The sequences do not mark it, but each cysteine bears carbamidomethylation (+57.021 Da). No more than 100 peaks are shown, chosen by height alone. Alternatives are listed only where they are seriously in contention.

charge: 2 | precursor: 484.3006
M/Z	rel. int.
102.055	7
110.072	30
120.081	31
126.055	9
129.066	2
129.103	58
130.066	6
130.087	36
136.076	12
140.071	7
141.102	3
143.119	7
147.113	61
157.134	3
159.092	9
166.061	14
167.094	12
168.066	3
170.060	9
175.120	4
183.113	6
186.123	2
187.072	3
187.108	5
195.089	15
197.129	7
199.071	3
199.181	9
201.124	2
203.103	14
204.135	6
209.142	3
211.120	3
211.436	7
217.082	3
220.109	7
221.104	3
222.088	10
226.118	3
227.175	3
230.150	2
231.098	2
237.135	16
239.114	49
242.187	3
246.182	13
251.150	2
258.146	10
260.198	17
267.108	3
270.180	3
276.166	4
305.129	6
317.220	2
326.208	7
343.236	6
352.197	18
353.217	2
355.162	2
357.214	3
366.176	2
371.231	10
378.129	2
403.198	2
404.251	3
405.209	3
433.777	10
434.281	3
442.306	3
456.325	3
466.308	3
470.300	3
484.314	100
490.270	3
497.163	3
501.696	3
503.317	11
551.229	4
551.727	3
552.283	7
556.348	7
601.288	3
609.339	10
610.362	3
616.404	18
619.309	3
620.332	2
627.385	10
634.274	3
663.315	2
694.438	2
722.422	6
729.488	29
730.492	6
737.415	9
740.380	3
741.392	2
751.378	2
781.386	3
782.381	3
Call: THLLSGIVK 99%
Chemical formula: C44H78N12O12 | Precursor mass error: +0.4 ppm | Share of listed intensity explained: 43% | Measured neutral mass: 966.587 Da | Order not fixed by the main ion series: S5-G6
Peak annotations:
  147.113 y_1
  246.182 y_2
  503.317 y_5
  616.404 y_6
  729.488 y_7
  433.777 y_8^2
  239.114 b_2
  352.197 b_3
  609.339 b_6
  722.422 b_7
  129.103 y_1-18
  130.087 y_1-17
  221.104 b_2-18
  211.120 a_2
  258.146 int LSG
  270.180 int GIV
  357.214 int SGIV
  371.231 int LLSG
  110.072 immonium H
  434.281 y_8^2 iso1
  730.492 y_7 iso1

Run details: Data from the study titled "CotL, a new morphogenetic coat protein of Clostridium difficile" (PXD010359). Organism: Clostridioides difficile 630. Conditions of this sample: strain: 630; material: spores; extract: total spore proteins, urea 8 M. Digestion protease: trypsin. Spectra from Q Exactive HF, fragmentation method HCD.